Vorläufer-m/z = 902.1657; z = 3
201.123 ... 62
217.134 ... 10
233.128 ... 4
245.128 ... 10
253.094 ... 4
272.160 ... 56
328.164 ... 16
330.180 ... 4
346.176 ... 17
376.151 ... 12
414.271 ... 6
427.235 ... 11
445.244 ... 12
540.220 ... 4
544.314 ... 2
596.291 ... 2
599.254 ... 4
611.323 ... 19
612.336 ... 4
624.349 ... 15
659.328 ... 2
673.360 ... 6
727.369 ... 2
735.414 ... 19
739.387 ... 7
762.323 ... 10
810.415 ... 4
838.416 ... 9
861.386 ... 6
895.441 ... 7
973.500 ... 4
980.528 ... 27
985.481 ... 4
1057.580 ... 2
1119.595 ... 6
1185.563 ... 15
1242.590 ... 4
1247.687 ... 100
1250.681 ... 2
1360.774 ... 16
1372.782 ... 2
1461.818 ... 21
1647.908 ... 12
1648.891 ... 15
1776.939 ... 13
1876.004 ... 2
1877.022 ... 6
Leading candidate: SLALPFTVVEWTLPAVPRPGQGGPSK
Certainty: 90%
Chemical formula: C126H198N32O34 | Error: +0.2 ppm | Explained intensity: 69% | Bonds covered: 11 of 25 | Order not fixed by the main ion series: S1-L2, L4-V8, P14-V16, P17-R18, P19-Q21, G22-K26
Interpreted peaks:
201.123 ... 62 b2
217.134 ... 10 int. PF-CO
233.128 ... 4 ?
245.128 ... 10 int. PF
253.094 ... 4 ?
272.160 ... 56 b3
328.164 ... 16 int. PFT-H2O
330.180 ... 4 ?
346.176 ... 17 int. PFT
376.151 ... 12 ?
414.271 ... 6 ?
427.235 ... 11 y5-H2O
445.244 ... 12 y5
540.220 ... 4 ?
544.314 ... 2 int. PFTVV
596.291 ... 2 ?
599.254 ... 4 ?
611.323 ... 19 ?
612.336 ... 4 ?
624.349 ... 15 y13++
659.328 ... 2 ?
673.360 ... 6 int. PFTVVE
727.369 ... 2 y8
735.414 ... 19 ?
739.387 ... 7 ?
762.323 ... 10 ?
810.415 ... 4 ?
838.416 ... 9 ?
861.386 ... 6 ?
895.441 ... 7 ?
973.500 ... 4 ?
980.528 ... 27 y10
985.481 ... 4 ?
1057.580 ... 2 b10
1119.595 ... 6 ?
1185.563 ... 15 ?
1242.590 ... 4 ?
1247.687 ... 100 y13
1250.681 ... 2 ?
1360.774 ... 16 y14
1372.782 ... 2 ?
1461.818 ... 21 y15
1647.908 ... 12 y16
1648.891 ... 15 ?
1776.939 ... 13 y17
1876.004 ... 2 y18
1877.022 ... 6 ?

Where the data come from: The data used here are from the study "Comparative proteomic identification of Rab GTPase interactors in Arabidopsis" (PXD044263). Sample source (organism): Arabidopsis thaliana. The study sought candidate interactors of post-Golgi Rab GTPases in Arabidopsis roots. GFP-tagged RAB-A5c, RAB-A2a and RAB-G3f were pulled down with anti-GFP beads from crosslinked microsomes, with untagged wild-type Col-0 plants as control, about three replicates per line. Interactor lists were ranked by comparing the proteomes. Recorded for this sample: strain: Col-0; material: roots; treatment: naphthyl acetic acid; dose: 5 µM; time: 3 days after treatment (17 days growth); medium: 0.3x Murashige and Skoog, 1% sucrose, liquid; extract: anti-GFP co-immunoprecipitation of crosslinked microsomes. Proteins were subjected to digestion with trypsin. Note that the instrument was Q Exactive.